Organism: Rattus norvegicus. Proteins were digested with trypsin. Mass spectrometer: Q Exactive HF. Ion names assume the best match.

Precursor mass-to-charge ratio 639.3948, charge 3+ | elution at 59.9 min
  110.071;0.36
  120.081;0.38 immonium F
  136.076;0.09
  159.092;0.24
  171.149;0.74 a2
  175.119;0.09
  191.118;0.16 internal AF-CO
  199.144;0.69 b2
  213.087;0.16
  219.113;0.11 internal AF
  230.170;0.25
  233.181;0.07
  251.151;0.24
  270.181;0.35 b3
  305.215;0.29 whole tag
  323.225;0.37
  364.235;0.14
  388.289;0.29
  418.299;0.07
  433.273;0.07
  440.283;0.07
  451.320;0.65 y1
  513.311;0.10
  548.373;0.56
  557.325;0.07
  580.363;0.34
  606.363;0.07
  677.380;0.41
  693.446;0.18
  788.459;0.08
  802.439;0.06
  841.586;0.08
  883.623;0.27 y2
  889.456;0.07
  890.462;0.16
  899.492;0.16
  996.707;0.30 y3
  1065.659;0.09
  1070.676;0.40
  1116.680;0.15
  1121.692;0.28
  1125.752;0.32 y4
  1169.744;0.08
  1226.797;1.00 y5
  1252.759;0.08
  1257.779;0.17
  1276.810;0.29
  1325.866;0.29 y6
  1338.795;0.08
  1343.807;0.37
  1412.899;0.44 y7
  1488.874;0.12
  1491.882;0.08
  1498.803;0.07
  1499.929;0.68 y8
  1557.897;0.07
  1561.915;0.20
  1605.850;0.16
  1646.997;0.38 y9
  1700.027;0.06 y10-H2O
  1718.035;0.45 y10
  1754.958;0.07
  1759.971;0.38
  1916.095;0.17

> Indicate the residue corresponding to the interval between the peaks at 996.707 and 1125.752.
With a residue mass of 129.043, glutamate (E) matches the gap of 129.045.

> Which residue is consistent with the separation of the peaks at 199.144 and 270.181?
A residue mass of 71.037, that of alanine (A), matches the observed gap of 71.037.

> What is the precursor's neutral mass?
1915.163 Da, obtained as 3 × (m/z − 1.00728).

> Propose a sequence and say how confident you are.
- VVAFSSVTELK[+304.2071]K[+304.2071] 99%

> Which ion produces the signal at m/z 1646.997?
The annotation at m/z 1646.997 is y9, which stands for the last 9 residues (FSSVTELKK), charge 1+.

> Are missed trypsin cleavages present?
Cleavage was missed after K11, for a total of 1.

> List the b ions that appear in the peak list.
b2 and b3.